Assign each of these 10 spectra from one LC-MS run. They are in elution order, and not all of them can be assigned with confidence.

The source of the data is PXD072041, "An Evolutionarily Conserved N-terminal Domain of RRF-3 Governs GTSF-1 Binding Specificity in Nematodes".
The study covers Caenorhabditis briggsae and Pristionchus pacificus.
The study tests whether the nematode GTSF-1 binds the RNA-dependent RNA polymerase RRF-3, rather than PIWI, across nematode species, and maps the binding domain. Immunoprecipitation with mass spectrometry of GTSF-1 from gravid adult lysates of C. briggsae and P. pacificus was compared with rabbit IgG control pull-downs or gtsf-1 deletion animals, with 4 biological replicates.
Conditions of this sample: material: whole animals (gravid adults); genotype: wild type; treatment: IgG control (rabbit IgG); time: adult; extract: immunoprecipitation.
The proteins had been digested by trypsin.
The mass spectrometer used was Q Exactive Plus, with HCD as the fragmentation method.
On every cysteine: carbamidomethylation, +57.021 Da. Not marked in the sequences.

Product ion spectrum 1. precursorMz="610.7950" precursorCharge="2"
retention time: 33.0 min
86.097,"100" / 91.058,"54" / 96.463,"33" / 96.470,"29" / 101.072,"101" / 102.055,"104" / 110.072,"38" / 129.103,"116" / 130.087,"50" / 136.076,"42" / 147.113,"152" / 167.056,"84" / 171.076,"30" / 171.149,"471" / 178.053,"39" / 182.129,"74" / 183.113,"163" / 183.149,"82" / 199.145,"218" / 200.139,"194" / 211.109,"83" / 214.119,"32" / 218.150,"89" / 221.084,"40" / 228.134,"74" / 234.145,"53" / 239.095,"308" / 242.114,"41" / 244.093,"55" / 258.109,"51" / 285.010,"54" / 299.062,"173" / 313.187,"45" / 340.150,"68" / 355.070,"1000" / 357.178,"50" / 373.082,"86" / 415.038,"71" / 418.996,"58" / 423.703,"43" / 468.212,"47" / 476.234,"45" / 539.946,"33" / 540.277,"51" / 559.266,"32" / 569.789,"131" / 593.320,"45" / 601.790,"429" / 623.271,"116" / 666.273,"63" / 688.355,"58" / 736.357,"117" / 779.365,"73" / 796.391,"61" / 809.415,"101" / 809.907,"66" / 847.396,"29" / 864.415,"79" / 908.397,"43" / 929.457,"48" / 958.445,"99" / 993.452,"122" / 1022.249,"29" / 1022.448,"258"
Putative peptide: QVEQLM(ox)EEAK
Match probability: 95%
Theoretical neutral mass: 1219.5755 Da
Mass error: -0.0 ppm
Share of listed intensity explained: 33%
Protein's organism: Pristionchus pacificus
Observed mass: 1219.575 Da
Order not shown by the fragments: Q1-V2
Ion assignments:
86.097,"100" (immonium L/I) / 91.058,"54" (none) / 96.463,"33" (none) / 96.470,"29" (none) / 101.072,"101" (a1) / 102.055,"104" (immonium E) / 110.072,"38" (none) / 129.103,"116" (y1-H2O) / 130.087,"50" (y1-NH3) / 136.076,"42" (none) / 147.113,"152" (y1) / 167.056,"84" (none) / 171.076,"30" (none) / 171.149,"471" (none) / 178.053,"39" (none) / 182.129,"74" (none) / 183.113,"163" (none) / 183.149,"82" (none) / 199.145,"218" (none) / 200.139,"194" (a2) / 211.109,"83" (b2-NH3) / 214.119,"32" (none) / 218.150,"89" (y2) / 221.084,"40" (none) / 228.134,"74" (b2) / 234.145,"53" (none) / 239.095,"308" (none) / 242.114,"41" (none) / 244.093,"55" (none) / 258.109,"51" (none) / 285.010,"54" (none) / 299.062,"173" (none) / 313.187,"45" (none) / 340.150,"68" (b3-NH3) / 355.070,"1000" (none) / 357.178,"50" (b3) / 373.082,"86" (none) / 415.038,"71" (none) / 418.996,"58" (none) / 423.703,"43" (y7-H2O(2+)) / 468.212,"47" (b4-NH3) / 476.234,"45" (y4) / 539.946,"33" (none) / 540.277,"51" (none) / 559.266,"32" (none) / 569.789,"131" (none) / 593.320,"45" (none) / 601.790,"429" (p-H2O(2+)) / 623.271,"116" (y5) / 666.273,"63" (none) / 688.355,"58" (none) / 736.357,"117" (y6) / 779.365,"73" (none) / 796.391,"61" (none) / 809.415,"101" (none) / 809.907,"66" (none) / 847.396,"29" (y7-NH3) / 864.415,"79" (y7) / 908.397,"43" (none) / 929.457,"48" (y8-CH4SO) / 958.445,"99" (none) / 993.452,"122" (y8) / 1022.249,"29" (none) / 1022.448,"258" (none)

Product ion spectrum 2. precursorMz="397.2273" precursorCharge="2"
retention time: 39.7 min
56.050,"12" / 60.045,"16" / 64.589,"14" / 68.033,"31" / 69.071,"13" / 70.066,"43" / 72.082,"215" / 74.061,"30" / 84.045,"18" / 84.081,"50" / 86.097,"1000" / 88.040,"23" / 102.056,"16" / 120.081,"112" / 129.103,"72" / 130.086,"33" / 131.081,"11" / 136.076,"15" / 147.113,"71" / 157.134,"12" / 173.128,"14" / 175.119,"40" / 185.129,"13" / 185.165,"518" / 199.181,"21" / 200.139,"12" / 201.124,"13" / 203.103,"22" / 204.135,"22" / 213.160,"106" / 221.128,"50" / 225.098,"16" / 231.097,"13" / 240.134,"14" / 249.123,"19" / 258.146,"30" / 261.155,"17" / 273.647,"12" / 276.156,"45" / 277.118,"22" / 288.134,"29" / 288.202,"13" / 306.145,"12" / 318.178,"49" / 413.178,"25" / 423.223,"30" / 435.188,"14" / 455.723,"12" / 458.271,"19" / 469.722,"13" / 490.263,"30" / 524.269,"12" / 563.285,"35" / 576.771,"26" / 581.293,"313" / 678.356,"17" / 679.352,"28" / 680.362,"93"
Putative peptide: LVGTFEK
Match probability: 95%
Theoretical neutral mass: 792.4382 Da
Mass error: +2.4 ppm
Share of listed intensity explained: 82%
Protein's organism: Pristionchus pacificus
Observed mass: 792.440 Da
Order not shown by the fragments: none
Ion assignments:
56.050,"12" (none) / 60.045,"16" (none) / 64.589,"14" (none) / 68.033,"31" (none) / 69.071,"13" (none) / 70.066,"43" (none) / 72.082,"215" (immonium V) / 74.061,"30" (immonium T) / 84.045,"18" (immonium E-H2O) / 84.081,"50" (immonium K-NH3) / 86.097,"1000" (immonium L/I) / 88.040,"23" (none) / 102.056,"16" (immonium E) / 120.081,"112" (immonium F) / 129.103,"72" (y1-H2O) / 130.086,"33" (y1-NH3) / 131.081,"11" (none) / 136.076,"15" (none) / 147.113,"71" (y1) / 157.134,"12" (none) / 173.128,"14" (none) / 175.119,"40" (none) / 185.129,"13" (none) / 185.165,"518" (a2) / 199.181,"21" (none) / 200.139,"12" (none) / 201.124,"13" (none) / 203.103,"22" (none) / 204.135,"22" (none) / 213.160,"106" (b2) / 221.128,"50" (TF-CO internal) / 225.098,"16" (none) / 231.097,"13" (none) / 240.134,"14" (none) / 249.123,"19" (TF internal) / 258.146,"30" (y2-H2O) / 261.155,"17" (none) / 273.647,"12" (none) / 276.156,"45" (y2) / 277.118,"22" (FE internal) / 288.134,"29" (GTF-H2O internal) / 288.202,"13" (none) / 306.145,"12" (GTF internal) / 318.178,"49" (none) / 413.178,"25" (none) / 423.223,"30" (y3) / 435.188,"14" (GTFE internal) / 455.723,"12" (none) / 458.271,"19" (none) / 469.722,"13" (none) / 490.263,"30" (none) / 524.269,"12" (y4) / 563.285,"35" (y5-H2O) / 576.771,"26" (none) / 581.293,"313" (y5) / 678.356,"17" (none) / 679.352,"28" (none) / 680.362,"93" (y6)

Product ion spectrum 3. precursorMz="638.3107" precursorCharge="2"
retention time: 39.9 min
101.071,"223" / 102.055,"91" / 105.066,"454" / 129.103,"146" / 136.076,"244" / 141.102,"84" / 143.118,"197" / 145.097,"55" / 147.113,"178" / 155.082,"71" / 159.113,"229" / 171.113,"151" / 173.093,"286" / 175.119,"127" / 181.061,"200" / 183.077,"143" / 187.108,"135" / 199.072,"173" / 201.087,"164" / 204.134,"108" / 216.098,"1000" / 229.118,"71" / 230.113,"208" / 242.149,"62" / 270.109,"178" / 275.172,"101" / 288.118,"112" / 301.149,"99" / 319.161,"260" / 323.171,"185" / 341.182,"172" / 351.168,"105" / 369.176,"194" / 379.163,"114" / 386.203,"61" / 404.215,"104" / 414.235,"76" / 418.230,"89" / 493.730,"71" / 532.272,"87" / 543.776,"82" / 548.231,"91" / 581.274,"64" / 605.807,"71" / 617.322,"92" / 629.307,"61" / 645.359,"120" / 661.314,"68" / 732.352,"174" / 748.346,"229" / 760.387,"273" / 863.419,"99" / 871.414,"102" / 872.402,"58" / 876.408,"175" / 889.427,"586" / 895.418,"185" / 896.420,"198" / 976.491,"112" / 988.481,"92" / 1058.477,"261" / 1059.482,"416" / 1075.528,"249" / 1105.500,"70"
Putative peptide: EASVEDLQEQK
Match probability: 99%
Theoretical neutral mass: 1274.5990 Da
Mass error: +6.1 ppm
Share of listed intensity explained: 33%
Protein's organism: Pristionchus pacificus
Observed mass: 1274.607 Da
Order not shown by the fragments: E1-A2
Ion assignments:
101.071,"223" (immonium Q) / 102.055,"91" (a1) / 105.066,"454" (none) / 129.103,"146" (y1-H2O) / 136.076,"244" (none) / 141.102,"84" (none) / 143.118,"197" (none) / 145.097,"55" (none) / 147.113,"178" (y1) / 155.082,"71" (none) / 159.113,"229" (none) / 171.113,"151" (none) / 173.093,"286" (a2) / 175.119,"127" (none) / 181.061,"200" (none) / 183.077,"143" (b2-H2O) / 187.108,"135" (none) / 199.072,"173" (none) / 201.087,"164" (b2) / 204.134,"108" (none) / 216.098,"1000" (none) / 229.118,"71" (none) / 230.113,"208" (none) / 242.149,"62" (none) / 270.109,"178" (b3-H2O) / 275.172,"101" (y2) / 288.118,"112" (b3) / 301.149,"99" (none) / 319.161,"260" (none) / 323.171,"185" (none) / 341.182,"172" (none) / 351.168,"105" (none) / 369.176,"194" (b4-H2O) / 379.163,"114" (none) / 386.203,"61" (y3-H2O) / 404.215,"104" (y3) / 414.235,"76" (none) / 418.230,"89" (none) / 493.730,"71" (none) / 532.272,"87" (y4) / 543.776,"82" (none) / 548.231,"91" (none) / 581.274,"64" (none) / 605.807,"71" (none) / 617.322,"92" (none) / 629.307,"61" (p-H2O(2+)) / 645.359,"120" (y5) / 661.314,"68" (none) / 732.352,"174" (none) / 748.346,"229" (none) / 760.387,"273" (y6) / 863.419,"99" (none) / 871.414,"102" (y7-H2O) / 872.402,"58" (b8) / 876.408,"175" (none) / 889.427,"586" (y7) / 895.418,"185" (none) / 896.420,"198" (none) / 976.491,"112" (none) / 988.481,"92" (none) / 1058.477,"261" (none) / 1059.482,"416" (none) / 1075.528,"249" (y9) / 1105.500,"70" (none)

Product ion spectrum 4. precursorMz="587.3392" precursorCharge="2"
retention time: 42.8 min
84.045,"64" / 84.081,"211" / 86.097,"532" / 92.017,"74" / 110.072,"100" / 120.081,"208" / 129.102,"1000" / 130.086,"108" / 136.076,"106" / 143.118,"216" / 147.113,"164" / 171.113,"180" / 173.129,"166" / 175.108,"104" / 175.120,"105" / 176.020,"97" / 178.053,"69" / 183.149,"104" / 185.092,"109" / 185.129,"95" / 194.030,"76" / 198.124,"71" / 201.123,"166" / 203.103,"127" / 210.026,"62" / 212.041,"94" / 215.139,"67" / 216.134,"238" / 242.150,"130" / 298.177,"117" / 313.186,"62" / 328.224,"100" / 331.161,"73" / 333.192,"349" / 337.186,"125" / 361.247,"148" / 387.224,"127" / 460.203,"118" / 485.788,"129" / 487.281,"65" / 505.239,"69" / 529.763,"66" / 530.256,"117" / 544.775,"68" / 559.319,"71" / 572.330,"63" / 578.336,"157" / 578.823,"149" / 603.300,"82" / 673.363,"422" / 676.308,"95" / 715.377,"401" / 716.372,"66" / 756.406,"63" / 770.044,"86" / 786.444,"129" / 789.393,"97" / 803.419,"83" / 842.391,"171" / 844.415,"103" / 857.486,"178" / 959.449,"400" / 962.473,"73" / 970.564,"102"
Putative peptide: no reliable match
Observed mass: 1172.664 Da
Part of the spectrum fits: SKDEPIGDWK/2 at m/z 587.79, with 147.113 [y1]; 216.134 [b2]; 331.161 [b3]; 333.192 [y2]; 460.203 [b4]; 505.239 [y4]; 715.377 [y6]; 842.391 [b8]; 844.415 [y7]; 959.449 [y8]

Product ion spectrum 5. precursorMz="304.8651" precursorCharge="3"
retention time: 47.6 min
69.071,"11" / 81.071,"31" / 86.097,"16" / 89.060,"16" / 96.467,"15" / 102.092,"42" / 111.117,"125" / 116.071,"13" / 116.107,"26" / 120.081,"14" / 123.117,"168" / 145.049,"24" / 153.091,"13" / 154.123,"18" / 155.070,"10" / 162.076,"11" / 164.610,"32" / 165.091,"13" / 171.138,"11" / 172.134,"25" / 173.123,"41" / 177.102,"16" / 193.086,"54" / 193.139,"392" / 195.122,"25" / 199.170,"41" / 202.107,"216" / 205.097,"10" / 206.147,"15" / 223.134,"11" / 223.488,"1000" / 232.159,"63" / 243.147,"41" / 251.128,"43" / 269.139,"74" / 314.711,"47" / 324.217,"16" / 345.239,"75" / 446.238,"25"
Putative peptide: none found
Observed mass: 911.573 Da

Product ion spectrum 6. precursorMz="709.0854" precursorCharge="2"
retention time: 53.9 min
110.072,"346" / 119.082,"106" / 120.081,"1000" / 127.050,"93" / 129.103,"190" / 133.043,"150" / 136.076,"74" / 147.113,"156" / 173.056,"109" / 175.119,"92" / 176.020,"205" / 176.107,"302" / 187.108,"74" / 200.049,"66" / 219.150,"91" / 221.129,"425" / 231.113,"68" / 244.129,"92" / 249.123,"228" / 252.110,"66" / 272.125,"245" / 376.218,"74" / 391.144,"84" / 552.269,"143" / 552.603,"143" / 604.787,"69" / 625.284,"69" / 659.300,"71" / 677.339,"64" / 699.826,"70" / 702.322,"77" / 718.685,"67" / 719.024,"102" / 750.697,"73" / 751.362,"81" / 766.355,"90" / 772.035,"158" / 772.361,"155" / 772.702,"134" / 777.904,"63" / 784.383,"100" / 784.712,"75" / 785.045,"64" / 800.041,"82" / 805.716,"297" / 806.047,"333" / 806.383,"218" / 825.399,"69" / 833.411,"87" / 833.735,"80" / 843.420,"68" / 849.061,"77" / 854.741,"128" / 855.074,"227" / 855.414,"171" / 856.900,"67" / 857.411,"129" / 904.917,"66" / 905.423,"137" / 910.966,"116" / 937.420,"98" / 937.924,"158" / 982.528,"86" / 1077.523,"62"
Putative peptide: no reliable match
Observed mass: 1416.156 Da

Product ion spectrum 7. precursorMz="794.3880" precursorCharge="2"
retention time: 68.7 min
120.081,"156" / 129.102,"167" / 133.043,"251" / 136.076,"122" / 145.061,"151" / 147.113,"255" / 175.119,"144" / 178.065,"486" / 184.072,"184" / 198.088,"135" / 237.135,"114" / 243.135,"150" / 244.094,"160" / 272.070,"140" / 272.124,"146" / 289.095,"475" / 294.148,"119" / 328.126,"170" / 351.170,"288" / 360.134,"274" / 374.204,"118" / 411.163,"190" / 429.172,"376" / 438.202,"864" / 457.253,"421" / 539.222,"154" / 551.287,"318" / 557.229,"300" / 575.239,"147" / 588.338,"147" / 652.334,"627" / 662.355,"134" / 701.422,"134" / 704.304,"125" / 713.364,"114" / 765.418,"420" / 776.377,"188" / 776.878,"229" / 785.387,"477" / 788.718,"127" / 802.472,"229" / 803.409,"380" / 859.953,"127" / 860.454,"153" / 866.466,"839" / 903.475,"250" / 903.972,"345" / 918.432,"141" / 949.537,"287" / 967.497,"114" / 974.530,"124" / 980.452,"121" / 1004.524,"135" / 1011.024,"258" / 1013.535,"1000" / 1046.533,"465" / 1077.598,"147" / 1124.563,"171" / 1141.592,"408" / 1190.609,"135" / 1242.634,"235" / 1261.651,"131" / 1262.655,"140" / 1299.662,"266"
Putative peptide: KCGTLFLGCSLGM(ox)K
Match probability: 55%
Observed mass: 1586.761 Da
Ion assignments:
120.081,"156" (immonium F) / 129.102,"167" (y1-H2O) / 133.043,"251" (immonium C(cam)) / 136.076,"122" (none) / 145.061,"151" (none) / 147.113,"255" (y1) / 175.119,"144" (none) / 178.065,"486" (none) / 184.072,"184" (none) / 198.088,"135" (none) / 237.135,"114" (none) / 243.135,"150" (none) / 244.094,"160" (none) / 272.070,"140" (none) / 272.124,"146" (none) / 289.095,"475" (none) / 294.148,"119" (y2) / 328.126,"170" (none) / 351.170,"288" (y3) / 360.134,"274" (none) / 374.204,"118" (none) / 411.163,"190" (none) / 429.172,"376" (none) / 438.202,"864" (none) / 457.253,"421" (none) / 539.222,"154" (none) / 551.287,"318" (y5) / 557.229,"300" (none) / 575.239,"147" (none) / 588.338,"147" (none) / 652.334,"627" (none) / 662.355,"134" (none) / 701.422,"134" (none) / 704.304,"125" (none) / 713.364,"114" (none) / 765.418,"420" (none) / 776.377,"188" (none) / 776.878,"229" (none) / 785.387,"477" (p-H2O(2+)) / 788.718,"127" (none) / 802.472,"229" (none) / 803.409,"380" (b7-NH3) / 859.953,"127" (none) / 860.454,"153" (none) / 866.466,"839" (none) / 903.475,"250" (none) / 903.972,"345" (none) / 918.432,"141" (none) / 949.537,"287" (none) / 967.497,"114" (none) / 974.530,"124" (none) / 980.452,"121" (none) / 1004.524,"135" (none) / 1011.024,"258" (none) / 1013.535,"1000" (none) / 1046.533,"465" (none) / 1077.598,"147" (none) / 1124.563,"171" (y10-NH3) / 1141.592,"408" (y10) / 1190.609,"135" (none) / 1242.634,"235" (y11) / 1261.651,"131" (none) / 1262.655,"140" (none) / 1299.662,"266" (y12)

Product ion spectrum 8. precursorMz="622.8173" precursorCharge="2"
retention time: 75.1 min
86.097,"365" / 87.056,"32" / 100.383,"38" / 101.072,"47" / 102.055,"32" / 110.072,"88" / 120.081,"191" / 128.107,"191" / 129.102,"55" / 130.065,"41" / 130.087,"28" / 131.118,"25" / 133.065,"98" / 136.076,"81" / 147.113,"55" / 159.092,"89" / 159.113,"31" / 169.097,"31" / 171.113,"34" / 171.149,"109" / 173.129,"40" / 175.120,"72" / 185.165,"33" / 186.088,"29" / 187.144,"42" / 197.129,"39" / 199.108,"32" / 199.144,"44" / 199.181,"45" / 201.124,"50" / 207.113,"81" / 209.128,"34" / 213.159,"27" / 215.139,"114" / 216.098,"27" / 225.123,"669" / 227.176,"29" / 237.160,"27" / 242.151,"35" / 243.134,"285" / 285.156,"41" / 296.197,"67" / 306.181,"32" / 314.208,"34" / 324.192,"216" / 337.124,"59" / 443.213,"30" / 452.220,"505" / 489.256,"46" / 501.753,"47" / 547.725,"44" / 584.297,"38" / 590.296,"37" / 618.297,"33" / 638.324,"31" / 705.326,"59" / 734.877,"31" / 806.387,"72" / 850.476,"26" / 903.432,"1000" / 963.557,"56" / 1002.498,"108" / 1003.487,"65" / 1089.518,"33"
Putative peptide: none found
Observed mass: 1243.620 Da

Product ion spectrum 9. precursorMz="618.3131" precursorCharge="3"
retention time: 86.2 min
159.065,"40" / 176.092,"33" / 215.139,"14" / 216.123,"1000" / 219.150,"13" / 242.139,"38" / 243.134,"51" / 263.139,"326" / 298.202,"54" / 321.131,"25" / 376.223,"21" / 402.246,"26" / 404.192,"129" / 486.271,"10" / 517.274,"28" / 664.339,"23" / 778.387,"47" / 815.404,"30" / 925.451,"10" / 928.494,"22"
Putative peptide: SVYHTLNLFNFDGIGR
Match probability: 90%
Theoretical neutral mass: 1851.9268 Da
Mass error: -5.0 ppm
Share of listed intensity explained: 10%
Protein's organism: Pristionchus pacificus
Observed mass: 1851.917 Da
Order not shown by the fragments: S1-N7, G13-R16
Ion assignments:
159.065,"40" (none) / 176.092,"33" (none) / 215.139,"14" (none) / 216.123,"1000" (none) / 219.150,"13" (none) / 242.139,"38" (none) / 243.134,"51" (none) / 263.139,"326" (none) / 298.202,"54" (none) / 321.131,"25" (none) / 376.223,"21" (none) / 402.246,"26" (y4) / 404.192,"129" (none) / 486.271,"10" (none) / 517.274,"28" (y5) / 664.339,"23" (y6) / 778.387,"47" (y7) / 815.404,"30" (b7) / 925.451,"10" (y8) / 928.494,"22" (b8)

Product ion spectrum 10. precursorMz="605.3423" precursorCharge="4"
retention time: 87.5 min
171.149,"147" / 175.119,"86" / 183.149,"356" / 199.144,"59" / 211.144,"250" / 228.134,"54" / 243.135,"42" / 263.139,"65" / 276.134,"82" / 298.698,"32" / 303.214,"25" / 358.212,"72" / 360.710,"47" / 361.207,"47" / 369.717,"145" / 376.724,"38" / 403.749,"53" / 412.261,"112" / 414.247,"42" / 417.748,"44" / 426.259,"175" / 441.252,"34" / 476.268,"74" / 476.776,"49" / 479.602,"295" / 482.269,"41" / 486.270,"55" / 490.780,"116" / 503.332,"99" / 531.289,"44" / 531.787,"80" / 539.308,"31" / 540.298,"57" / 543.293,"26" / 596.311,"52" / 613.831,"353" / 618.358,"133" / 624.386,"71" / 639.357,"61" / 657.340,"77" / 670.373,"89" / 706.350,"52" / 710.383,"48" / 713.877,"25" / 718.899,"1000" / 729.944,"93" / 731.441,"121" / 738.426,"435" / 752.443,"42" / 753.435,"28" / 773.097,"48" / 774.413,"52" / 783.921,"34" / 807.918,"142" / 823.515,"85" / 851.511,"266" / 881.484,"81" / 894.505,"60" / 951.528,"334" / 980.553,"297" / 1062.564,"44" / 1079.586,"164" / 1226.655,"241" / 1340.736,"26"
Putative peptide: unidentified
Observed mass: 2417.340 Da